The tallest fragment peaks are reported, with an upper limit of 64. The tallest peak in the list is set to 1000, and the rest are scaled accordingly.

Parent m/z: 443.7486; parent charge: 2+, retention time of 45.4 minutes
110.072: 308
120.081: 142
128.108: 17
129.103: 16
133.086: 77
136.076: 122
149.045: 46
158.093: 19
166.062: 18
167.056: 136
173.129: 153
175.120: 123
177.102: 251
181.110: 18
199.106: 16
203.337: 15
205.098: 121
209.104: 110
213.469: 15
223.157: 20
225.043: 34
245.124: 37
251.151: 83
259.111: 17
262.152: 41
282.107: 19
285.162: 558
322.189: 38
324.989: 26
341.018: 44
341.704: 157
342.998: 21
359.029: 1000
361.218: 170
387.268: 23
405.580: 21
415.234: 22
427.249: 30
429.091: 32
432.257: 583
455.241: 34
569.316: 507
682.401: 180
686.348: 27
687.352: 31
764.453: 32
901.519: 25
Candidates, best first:
#1 GFLHAVSR	0.99
Modified residues: none; Chemical formula: C40H63N13O10; Share of listed intensity explained: 64%; Protein match: Rho GTPase-activating protein 8 (ARHGAP8, P85298); Location: 354-361; Organism: Homo sapiens; Observed mass: 885.483 Da; Stretches of unproven order: none
Peak labels: 110.072 immonium H, 120.081 immonium F, 158.093 y1-NH3, 175.120 y1, 177.102 a2, 181.110 internal-HA-CO, 205.098 b2, 209.104 internal-HA, 223.157 internal-LH-CO, 245.124 y2-NH3, 251.151 internal-LH, 262.152 y2, 285.162 y5²⁺, 322.189 internal-LHA, 341.704 y6²⁺, 361.218 y3, 415.234 y7²⁺, 427.249 a4, 432.257 y4, 455.241 b4, 569.316 y5, 682.401 y6

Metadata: Organism(s): Homo sapiens. Tandem mass spectra were obtained by HCD.